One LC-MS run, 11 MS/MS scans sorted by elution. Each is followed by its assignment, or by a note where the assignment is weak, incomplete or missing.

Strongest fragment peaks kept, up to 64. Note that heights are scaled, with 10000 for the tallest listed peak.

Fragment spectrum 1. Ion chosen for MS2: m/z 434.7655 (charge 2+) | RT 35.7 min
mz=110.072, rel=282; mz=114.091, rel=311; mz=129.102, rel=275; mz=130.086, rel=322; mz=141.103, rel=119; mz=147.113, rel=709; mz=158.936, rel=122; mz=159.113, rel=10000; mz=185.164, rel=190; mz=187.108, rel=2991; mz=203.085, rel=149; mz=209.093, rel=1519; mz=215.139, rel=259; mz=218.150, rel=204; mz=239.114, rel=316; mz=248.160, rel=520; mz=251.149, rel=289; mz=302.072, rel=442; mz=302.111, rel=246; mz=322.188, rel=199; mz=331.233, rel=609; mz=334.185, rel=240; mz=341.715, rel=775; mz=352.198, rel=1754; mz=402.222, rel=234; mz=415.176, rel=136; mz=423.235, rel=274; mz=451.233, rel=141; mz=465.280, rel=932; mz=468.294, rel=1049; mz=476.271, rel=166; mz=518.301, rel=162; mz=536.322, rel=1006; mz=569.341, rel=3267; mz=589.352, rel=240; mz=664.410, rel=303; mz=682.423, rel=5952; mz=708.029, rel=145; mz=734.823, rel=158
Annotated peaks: y1 +K = 147.113, y2 +A = 218.150, y3 +L = 331.233, y4 +H = 468.294, y5 +T = 569.341, y6 +I = 682.423, y6^2+ = 341.715, b2 +SV = 187.108, y1-H2O = 129.102, y1-NH3 = 130.086, y6-H2O = 664.410, a2 = 159.113, IT internal = 215.139, TH internal = 239.114, HL internal = 251.149, HLA internal = 322.188, ITH-H2O internal = 334.185, ITH internal = 352.198, THLA internal = 423.235, ITHL internal = 465.280, Imm-H = 110.072
Best hit: SVITHLAK
Estimated confidence: firm, 99%
Mods: none
Precursor error: -1.6 ppm
Explained intensity: 84%
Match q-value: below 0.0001

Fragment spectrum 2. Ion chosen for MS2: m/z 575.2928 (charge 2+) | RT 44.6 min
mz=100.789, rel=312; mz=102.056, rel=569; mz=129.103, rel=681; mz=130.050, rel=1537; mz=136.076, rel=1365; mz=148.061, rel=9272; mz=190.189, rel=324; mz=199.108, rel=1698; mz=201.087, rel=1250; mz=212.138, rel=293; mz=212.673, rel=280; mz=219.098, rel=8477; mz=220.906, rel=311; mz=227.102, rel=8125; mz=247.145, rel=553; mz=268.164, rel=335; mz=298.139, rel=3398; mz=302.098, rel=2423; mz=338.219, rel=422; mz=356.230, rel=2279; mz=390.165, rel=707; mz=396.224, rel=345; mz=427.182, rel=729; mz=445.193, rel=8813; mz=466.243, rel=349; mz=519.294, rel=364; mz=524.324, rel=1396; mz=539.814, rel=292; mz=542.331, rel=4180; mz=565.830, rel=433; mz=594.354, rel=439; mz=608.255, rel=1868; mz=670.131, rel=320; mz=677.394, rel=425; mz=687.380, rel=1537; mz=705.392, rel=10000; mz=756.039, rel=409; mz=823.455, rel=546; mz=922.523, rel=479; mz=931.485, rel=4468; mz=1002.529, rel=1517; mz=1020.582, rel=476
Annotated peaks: y1 +E = 148.061, y2 +A = 219.098, y4 +PE = 445.193, y5 +Y = 608.255, b3 +KQV = 356.230, b5 +SV = 542.331, b6 +Y = 705.392, b8 +PE = 931.485, b8^2+ = 466.243, b9 +A = 1002.529, y1-H2O = 130.050, y2-H2O = 201.087, y4-H2O = 427.182, b3-H2O = 338.219, b5-H2O = 524.324, b6-H2O = 687.380, a6 = 677.394, PE-CO internal = 199.108, PE internal = 227.102, PEA internal = 298.139, YPE internal = 390.165, Imm-E = 102.056, Imm-Y = 136.076
Best hit: KQVSVYPEAE
Estimated confidence: firm, 99%
Mods: none
Precursor error: -0.3 ppm
Explained intensity: 89%
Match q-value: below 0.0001

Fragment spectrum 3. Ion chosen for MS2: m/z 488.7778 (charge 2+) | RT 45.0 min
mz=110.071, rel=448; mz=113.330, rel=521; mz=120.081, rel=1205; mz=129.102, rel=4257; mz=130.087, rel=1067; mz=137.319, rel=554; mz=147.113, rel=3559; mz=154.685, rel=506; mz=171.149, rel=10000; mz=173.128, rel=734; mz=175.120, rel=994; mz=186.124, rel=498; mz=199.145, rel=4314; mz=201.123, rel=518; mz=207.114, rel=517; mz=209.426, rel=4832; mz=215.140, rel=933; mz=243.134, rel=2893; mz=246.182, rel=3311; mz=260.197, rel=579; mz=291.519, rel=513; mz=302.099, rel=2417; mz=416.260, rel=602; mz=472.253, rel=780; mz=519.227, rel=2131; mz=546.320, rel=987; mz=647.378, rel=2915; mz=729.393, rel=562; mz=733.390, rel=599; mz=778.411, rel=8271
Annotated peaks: y1 +K = 147.113, y2 +I = 260.197, y5 +TNA = 546.320, y6 +T = 647.378, y7 +M = 778.411, b2 +VV = 199.145, y1-H2O = 129.102, y1-NH3 = 130.087, a2 = 171.149
Best hit: VVMTTNAIK
Estimated confidence: firm, 99%
Mods: none
Precursor error: -1.3 ppm
Explained intensity: 58%
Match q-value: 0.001

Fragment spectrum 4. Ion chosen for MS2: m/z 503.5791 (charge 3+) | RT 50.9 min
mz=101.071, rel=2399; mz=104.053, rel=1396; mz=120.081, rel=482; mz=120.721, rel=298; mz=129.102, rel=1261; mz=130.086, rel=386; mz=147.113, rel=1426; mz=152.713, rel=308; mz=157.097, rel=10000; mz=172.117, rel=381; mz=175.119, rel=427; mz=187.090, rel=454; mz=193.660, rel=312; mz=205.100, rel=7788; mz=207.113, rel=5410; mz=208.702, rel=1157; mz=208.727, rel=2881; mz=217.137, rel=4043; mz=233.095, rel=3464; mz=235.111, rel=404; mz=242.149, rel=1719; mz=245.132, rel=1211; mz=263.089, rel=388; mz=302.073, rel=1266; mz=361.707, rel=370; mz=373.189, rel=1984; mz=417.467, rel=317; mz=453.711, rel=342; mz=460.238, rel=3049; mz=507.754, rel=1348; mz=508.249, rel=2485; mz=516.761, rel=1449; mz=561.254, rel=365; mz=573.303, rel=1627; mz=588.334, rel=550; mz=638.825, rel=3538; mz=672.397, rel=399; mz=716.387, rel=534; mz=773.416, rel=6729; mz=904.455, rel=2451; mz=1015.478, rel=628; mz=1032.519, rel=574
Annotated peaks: y1 +K = 147.113, y4 +PSE = 460.238, y5 +K = 588.334, y6 +Q = 716.387, y7 +G = 773.416, y8 +M = 904.455, y9 +Q = 1032.519, y9^2+ = 516.761, y10^2+ +L = 573.303, y11^2+ +M = 638.825, b2 +TM = 233.095, y1-H2O = 129.102, y1-NH3 = 130.086, y9-NH3 = 1015.478, y9-H2O^2+ = 507.754, y9-NH3^2+ = 508.249, a2 = 205.100, ML-CO internal = 217.137, LQ internal = 242.149, ML internal = 245.132, MM internal = 263.089, MLQ internal = 373.189, Imm-Q = 101.071, Imm-M = 104.053
Best hit: TMMLQMGQKPSEK
Estimated confidence: firm, 99%
Mods: none
Precursor error: -2.8 ppm
Explained intensity: 67%
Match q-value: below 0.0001

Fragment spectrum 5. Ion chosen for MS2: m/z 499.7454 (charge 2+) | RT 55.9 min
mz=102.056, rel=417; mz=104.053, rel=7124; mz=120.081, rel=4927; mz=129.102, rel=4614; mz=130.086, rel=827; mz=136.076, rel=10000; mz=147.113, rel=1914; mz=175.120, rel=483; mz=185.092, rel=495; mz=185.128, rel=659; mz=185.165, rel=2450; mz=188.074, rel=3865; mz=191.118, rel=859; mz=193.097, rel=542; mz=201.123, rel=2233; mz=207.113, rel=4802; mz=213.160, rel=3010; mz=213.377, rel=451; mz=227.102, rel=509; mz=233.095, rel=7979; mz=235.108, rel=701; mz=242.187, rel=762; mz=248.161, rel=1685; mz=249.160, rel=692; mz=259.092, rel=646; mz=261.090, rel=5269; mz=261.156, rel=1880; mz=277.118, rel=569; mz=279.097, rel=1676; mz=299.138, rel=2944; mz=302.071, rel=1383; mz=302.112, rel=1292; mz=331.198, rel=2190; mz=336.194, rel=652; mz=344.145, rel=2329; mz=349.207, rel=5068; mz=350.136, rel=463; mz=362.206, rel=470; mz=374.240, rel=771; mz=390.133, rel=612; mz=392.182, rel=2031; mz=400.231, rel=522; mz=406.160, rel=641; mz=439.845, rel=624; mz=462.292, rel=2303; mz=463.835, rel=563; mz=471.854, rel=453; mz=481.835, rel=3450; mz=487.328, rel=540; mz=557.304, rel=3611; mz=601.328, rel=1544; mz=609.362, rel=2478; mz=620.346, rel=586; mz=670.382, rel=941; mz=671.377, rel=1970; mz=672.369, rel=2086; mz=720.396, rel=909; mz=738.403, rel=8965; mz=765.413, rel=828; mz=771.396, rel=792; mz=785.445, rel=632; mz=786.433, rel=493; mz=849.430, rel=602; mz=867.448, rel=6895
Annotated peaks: y1 +K = 147.113, y2 +T = 248.161, y3 +T = 349.207, y4 +I = 462.292, y5 +F = 609.362, y6 +E = 738.403, y7 +E = 867.448, b2 +ME = 261.090, b3 +E = 390.133, y1-H2O = 129.102, y1-NH3 = 130.086, y3-H2O = 331.198, y6-H2O = 720.396, y7-H2O = 849.430, a2 = 233.095, EE internal = 259.092, EF internal = 277.118, FIT internal = 362.206, EEF internal = 406.160, Imm-E = 102.056, Imm-M = 104.053, Imm-F = 120.081
Best hit: MEEFITTK
Estimated confidence: firm, 99%
Mods: none
Precursor error: -2.8 ppm
Explained intensity: 50%
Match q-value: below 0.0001

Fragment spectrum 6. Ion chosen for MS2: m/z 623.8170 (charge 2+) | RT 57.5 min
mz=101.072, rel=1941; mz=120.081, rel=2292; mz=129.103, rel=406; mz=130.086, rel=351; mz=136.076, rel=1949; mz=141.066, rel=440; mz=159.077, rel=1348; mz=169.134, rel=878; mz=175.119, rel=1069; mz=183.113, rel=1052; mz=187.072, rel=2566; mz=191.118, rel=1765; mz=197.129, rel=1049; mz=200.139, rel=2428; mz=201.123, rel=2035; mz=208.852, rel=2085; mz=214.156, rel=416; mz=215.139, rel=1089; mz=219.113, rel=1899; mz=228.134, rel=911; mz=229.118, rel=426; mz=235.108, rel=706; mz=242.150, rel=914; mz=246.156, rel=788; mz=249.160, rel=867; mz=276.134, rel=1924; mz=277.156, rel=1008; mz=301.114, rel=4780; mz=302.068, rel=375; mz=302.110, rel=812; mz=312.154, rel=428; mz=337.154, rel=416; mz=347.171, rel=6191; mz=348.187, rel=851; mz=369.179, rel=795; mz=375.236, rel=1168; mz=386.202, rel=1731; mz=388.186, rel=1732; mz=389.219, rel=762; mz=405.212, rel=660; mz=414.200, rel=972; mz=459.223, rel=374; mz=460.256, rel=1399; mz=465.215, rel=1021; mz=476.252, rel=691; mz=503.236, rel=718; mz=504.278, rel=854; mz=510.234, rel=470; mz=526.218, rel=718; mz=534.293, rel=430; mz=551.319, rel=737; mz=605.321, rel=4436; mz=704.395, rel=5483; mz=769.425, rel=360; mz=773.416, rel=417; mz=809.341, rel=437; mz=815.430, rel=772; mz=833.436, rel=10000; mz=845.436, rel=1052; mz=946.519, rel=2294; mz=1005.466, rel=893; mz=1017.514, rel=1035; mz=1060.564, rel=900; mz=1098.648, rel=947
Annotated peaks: y1 +R = 175.119, y3 +SI = 375.236, y4 +E = 504.278, y5 +T = 605.321, y6 +V = 704.395, y7 +E = 833.436, y8 +I = 946.519, y9 +N = 1060.564, b2 +GE = 187.072, b3 +N = 301.114, b4 +I = 414.200, y7-H2O = 815.430, b5-NH3 = 526.218, a2 = 159.077, a4 = 386.202, VT-H2O internal = 183.113, NI-CO internal = 200.139, VT internal = 201.123, NI internal = 228.134, EV internal = 229.118
Best hit: GENIEVTESIR
Estimated confidence: firm, 99%
Mods: none
Precursor error: -0.5 ppm
Explained intensity: 50%
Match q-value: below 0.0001

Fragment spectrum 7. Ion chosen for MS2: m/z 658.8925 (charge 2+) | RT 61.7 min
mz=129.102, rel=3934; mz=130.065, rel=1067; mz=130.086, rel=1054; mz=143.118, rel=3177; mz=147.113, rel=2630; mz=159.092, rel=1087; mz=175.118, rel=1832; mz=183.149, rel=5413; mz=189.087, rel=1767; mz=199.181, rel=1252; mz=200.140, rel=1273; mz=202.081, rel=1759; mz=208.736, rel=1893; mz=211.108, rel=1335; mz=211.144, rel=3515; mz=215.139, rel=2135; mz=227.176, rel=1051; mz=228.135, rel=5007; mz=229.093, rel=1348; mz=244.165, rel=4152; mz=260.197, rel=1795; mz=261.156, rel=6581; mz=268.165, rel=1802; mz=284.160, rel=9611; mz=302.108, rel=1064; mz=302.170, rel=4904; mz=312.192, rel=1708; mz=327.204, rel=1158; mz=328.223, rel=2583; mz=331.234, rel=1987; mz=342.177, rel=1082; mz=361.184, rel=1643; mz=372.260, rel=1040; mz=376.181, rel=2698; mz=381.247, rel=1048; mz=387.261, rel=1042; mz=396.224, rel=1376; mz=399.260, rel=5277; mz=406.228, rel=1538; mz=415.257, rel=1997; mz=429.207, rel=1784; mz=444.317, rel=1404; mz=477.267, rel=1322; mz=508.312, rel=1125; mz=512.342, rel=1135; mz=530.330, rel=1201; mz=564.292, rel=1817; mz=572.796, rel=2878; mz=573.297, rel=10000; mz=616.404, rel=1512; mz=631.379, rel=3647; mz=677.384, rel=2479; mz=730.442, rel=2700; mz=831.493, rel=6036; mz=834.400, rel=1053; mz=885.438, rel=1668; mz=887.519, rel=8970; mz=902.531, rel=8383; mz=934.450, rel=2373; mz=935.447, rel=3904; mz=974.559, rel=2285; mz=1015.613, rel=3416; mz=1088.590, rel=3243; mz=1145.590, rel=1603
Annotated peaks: y1 +K = 147.113, y2 +P = 244.165, y3 +K = 372.260, y5 +SA = 530.330, y6 +T = 631.379, y7 +V = 730.442, y8 +T = 831.493, y9 +A = 902.531, y10 +L = 1015.613, y10^2+ = 508.312, b2 +ST = 189.087, b3 +L = 302.170, b4 +L = 415.257, y1-H2O = 129.102, y1-NH3 = 130.086, b3-H2O = 284.160, a4 = 387.261, TLL internal = 328.223, TLLA internal = 399.260
Best hit: STLLATVTSAKPK
Estimated confidence: firm, 99%
Mods: none
Precursor error: -0.5 ppm
Explained intensity: 38%
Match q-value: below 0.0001

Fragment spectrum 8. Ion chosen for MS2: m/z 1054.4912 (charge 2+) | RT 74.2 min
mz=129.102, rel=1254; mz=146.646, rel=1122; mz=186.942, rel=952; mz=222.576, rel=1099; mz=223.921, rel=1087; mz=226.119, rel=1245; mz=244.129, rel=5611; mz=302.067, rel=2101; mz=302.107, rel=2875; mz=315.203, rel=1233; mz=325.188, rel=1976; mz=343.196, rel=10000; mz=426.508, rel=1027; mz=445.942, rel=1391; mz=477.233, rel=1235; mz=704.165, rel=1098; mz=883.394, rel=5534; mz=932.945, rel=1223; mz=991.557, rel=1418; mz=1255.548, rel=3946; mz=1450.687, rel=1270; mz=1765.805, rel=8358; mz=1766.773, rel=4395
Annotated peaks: y5 = 477.233, y17 = 1765.805, y17^2+ = 883.394, y18^2+ +V = 932.945, b2 +DK = 244.129, b3 +V = 343.196, y1-H2O = 129.102, b2-H2O = 226.119, b3-H2O = 325.188, a3 = 315.203
Best hit: DKVPSMSDEEASELLASDGK
Estimated confidence: tentative, 60%

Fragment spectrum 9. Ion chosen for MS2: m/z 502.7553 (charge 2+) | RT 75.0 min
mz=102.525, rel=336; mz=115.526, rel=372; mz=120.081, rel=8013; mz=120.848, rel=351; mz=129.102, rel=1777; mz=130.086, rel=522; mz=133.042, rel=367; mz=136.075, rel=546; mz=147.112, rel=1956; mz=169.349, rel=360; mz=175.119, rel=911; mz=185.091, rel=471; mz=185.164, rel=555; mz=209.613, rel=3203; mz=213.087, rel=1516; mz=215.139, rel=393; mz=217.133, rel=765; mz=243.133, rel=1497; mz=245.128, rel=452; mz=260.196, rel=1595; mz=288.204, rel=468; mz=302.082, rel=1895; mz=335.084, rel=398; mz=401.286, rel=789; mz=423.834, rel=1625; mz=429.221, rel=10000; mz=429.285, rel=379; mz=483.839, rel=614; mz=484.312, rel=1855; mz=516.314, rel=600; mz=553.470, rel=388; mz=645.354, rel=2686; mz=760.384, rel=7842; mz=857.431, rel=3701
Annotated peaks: y1 +R = 175.119, y2 +L = 288.204, y3 +I = 401.286, y4 +D = 516.314, y5 +E = 645.354, y6 +D = 760.384, y7 +P = 857.431, y7^2+ = 429.221, b2 +FP = 245.128, a2 = 217.133, PD-CO internal = 185.091, PD internal = 213.087, Imm-F = 120.081
Best hit: FPDEDILR
Estimated confidence: firm, 99%
Mods: none
Precursor error: -1.4 ppm
Explained intensity: 65%
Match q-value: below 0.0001

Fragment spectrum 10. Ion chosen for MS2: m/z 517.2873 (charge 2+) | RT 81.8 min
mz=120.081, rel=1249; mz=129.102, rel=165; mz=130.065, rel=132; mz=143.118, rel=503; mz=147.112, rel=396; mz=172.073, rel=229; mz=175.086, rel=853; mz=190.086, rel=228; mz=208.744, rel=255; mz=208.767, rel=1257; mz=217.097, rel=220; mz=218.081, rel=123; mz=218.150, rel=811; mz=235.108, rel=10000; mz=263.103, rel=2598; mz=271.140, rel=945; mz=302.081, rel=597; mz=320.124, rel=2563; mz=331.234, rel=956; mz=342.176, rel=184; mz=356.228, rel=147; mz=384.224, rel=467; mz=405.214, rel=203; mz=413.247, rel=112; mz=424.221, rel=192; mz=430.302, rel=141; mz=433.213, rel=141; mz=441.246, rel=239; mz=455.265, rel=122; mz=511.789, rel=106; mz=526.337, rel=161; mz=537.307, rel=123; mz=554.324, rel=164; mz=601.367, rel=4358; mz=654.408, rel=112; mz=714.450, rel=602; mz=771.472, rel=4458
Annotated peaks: y1 +K = 147.112, y2 +A = 218.150, y3 +I = 331.234, y4 +V = 430.302, y6 +GN = 601.367, y7 +I = 714.450, y8 +G = 771.472, b2 +DF = 263.103, b3 +G = 320.124, y1-H2O = 129.102, a2 = 235.108, GN internal = 172.073, GNV internal = 271.140, GIGN internal = 342.176, IGNV internal = 384.224, Imm-F = 120.081
Best hit: DFGIGNVIAK
Estimated confidence: firm, 99%
Mods: none
Precursor error: -0.3 ppm
Explained intensity: 83%
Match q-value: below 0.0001

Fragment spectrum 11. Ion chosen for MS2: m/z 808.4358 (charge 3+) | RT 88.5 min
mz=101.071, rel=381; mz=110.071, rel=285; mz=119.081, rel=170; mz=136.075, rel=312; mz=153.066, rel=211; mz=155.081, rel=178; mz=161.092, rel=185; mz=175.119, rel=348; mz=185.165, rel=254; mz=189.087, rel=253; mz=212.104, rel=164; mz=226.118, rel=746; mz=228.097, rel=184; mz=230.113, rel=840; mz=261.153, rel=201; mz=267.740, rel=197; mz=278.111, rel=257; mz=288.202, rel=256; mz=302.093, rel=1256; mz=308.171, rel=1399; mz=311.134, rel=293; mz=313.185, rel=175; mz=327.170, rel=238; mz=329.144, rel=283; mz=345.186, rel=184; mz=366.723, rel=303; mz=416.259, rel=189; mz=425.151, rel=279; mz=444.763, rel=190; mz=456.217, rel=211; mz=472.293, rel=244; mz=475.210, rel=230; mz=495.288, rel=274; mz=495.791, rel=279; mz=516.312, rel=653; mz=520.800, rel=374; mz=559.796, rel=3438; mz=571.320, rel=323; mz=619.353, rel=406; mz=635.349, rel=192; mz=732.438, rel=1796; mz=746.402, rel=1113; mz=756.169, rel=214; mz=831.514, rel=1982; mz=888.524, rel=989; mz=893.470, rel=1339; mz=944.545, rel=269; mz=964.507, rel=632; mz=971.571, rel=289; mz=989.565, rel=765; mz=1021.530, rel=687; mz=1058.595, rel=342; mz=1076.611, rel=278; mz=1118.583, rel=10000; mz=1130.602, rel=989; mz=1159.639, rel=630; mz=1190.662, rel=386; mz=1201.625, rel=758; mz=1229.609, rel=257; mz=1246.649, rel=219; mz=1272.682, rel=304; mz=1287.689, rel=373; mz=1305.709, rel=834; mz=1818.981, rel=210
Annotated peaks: y1 +R = 175.119, y2 +I = 288.202, y4 +EV = 516.312, y6 +TE = 746.402, y7 +F = 893.470, y8 +A = 964.507, y9 +G = 1021.530, y10 +P = 1118.583, y10^2+ = 559.796, y11 +Q = 1246.649, b3 +AVH = 308.171, b6 +PTI = 619.353, b7 +L = 732.438, b7^2+ = 366.723, b8 +V = 831.514, b8^2+ = 416.259, b9 +G = 888.524, b9^2+ = 444.763, b10 +T = 989.565, b10^2+ = 495.288, b11 +S = 1076.611, b13 +TQ = 1305.709, y11-NH3 = 1229.609, b10-H2O = 971.571, b11-H2O = 1058.595, b12-H2O = 1159.639, b13-H2O = 1287.689, PG internal = 155.081, TS-CO internal = 161.092, TS internal = 189.087, TQ-H2O internal = 212.104, QP internal = 226.118, TQ internal = 230.113, Imm-Q = 101.071, Imm-H = 110.071, b10^2+ isotope = 495.791
Best hit: AVHPTILVGTSTQPGAFTEEVIR
Estimated confidence: firm, 99%
Mods: none
Precursor error: -0.0 ppm
Explained intensity: 78%
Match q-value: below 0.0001

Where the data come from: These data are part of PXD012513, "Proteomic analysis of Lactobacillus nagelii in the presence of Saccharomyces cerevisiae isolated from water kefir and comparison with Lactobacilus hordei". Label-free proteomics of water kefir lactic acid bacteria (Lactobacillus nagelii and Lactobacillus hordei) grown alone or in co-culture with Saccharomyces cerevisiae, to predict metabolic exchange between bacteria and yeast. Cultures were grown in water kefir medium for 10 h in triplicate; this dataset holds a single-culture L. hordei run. Sample conditions: organism: Liquorilactobacillus hordei; strain: TMW 1.1822; material: whole culture cells; treatment: none (single culture); time: 10 hour; medium: water kefir medium. Proteolysis was carried out with trypsin. Precursors were fragmented using HCD; instrument: Q Exactive HF.